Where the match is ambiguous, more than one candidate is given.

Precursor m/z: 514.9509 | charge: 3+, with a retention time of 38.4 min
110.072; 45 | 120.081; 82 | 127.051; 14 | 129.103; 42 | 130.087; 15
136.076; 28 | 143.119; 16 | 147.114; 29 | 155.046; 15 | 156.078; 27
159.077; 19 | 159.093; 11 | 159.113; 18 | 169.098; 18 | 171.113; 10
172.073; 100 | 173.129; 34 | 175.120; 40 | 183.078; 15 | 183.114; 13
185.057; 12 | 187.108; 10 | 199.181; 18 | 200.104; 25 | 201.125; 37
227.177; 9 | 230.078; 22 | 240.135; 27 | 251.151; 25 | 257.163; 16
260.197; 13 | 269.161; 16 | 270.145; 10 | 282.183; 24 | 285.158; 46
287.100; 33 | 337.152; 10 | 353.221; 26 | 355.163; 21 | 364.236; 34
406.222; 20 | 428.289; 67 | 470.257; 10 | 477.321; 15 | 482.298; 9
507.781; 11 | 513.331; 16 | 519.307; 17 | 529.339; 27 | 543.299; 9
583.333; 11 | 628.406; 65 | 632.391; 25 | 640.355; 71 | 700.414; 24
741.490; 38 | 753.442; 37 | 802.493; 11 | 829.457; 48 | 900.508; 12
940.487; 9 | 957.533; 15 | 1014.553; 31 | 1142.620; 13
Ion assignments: 175.120 -> y1, 583.333 -> y5, 640.355 -> y6, 753.442 -> y7, 900.508 -> y8, 957.533 -> y9, 1014.553 -> y10, 507.781 -> y10++, 543.299 -> y11++, 1142.620 -> y12, 201.125 -> b2, 183.114 -> b2-H2O, 282.183 -> b3-H2O, 173.129 -> a2, 110.072 -> Imm-H, 120.081 -> Imm-F
ID: ISVTGAGGFIGSHIAR (secure, 99%)
Elemental formula: C68H111N21O20; Theoretical neutral mass: 1541.8314 Da; Bond coverage: 10 of 15; From protein: NAD-dependent epimerase/dehydratase domain-containing protein (LOC123183154, A0A0C4BIT2); Residues: 32-47; Organism: Triticum aestivum; Observed mass: 1541.831 Da; Residues whose order the peaks leave open: I1-S2, V3-T4, S12-A15

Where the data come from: Protein digestion was performed with trypsin. Precursors were fragmented using HCD.